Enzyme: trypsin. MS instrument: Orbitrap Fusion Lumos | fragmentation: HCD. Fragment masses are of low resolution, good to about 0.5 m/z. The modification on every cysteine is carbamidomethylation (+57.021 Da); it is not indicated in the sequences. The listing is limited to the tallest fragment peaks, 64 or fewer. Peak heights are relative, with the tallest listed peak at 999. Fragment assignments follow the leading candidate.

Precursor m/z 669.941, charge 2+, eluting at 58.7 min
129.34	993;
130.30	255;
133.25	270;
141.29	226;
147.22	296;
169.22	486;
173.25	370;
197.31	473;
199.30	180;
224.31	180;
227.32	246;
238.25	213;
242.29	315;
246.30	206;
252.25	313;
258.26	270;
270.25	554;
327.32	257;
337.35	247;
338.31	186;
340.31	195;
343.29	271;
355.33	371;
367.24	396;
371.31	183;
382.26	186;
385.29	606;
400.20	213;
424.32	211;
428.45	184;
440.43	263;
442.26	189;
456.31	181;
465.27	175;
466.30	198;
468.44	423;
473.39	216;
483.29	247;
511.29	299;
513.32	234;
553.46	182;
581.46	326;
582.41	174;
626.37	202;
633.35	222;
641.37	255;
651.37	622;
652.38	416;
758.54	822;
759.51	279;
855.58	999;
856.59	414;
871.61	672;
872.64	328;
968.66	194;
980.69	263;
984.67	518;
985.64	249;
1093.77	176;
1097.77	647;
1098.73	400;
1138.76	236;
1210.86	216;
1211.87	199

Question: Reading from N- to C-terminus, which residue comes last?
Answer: K (lysine).

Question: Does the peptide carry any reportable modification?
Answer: No, nothing to report.

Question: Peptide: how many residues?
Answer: 12 residues long.

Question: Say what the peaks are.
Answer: 147.22 (y(1) +K), 246.30 (y(2) +V), 473.39 (y(4) +NL), 758.54 (y(7) +GVE), 871.61 (y(8) +L), 984.67 (y(9) +L), 1097.77 (y(10) +L), 1210.86 (y(11) +L), 242.29 (b(2) +KL), 355.33 (b(3) +L), 468.44 (b(4) +L), 581.46 (b(5) +L), 980.69 (b(9)), 1093.77 (b(10) +L), 456.31 (y(4)-NH3), 224.31 (b(2)-H2O), 337.35 (b(3)-H2O), 327.32 (a(3)), 440.43 (a(4)), 553.46 (a(5)), 759.51 (y(7) iso1), 872.64 (y(8) iso1), 985.64 (y(9) iso1), 1098.73 (y(10) iso1), 1211.87 (y(11) iso1)

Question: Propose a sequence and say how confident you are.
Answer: KLLLLGVENLVK
Posterior probability: 99%

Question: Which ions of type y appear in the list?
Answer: y1, y2, y4, y7, y8, y9, y10 and y11.

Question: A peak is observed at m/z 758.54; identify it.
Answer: At m/z 758.54 the ion is y(7), which denotes the last 7 residues (GVENLVK), charge 1+.